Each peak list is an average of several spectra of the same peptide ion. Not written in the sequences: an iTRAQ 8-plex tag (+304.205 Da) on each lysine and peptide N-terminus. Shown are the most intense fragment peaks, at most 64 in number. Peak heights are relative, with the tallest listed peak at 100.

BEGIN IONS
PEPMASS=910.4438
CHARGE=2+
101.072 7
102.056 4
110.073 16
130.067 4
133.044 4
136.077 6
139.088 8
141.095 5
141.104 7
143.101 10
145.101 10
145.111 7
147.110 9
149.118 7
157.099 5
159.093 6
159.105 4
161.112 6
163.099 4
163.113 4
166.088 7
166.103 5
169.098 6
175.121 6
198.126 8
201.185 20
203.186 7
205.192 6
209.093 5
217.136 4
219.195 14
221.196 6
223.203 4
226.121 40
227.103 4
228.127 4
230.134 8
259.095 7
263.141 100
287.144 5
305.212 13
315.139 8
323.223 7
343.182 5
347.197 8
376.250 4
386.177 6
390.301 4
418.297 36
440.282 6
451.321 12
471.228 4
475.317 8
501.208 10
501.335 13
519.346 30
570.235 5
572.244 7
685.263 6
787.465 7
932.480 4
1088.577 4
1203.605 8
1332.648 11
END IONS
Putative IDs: {"LTPGNWDDEPQPF": "99%"}
Formula: C76[13C]7H118N19[15N]O26
Calculated monoisotopic mass: 1818.8731 Da
Bond coverage: 8 of 12
Taxon: Escherichia coli
Peak identities: 166.088 (y1) | 263.141 (y2) | 418.297 (b1) | 519.346 (b2) | 787.465 (b5) | 1088.577 (b7) | 1203.605 (b8) | 1332.648 (b9) | 471.228 (y4-NH3) | 501.335 (b2-H2O) | 390.301 (a1) | 570.235 (int(PGNWD)) | 685.263 (int(PGNWDD)) | 101.072 (Imm-Q) | 102.056 (Imm-E) | 159.093 (Imm-W) | 305.212 (whole tag)

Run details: In terms of species, the sample is from Escherichia coli. Acquired with HCD fragmentation.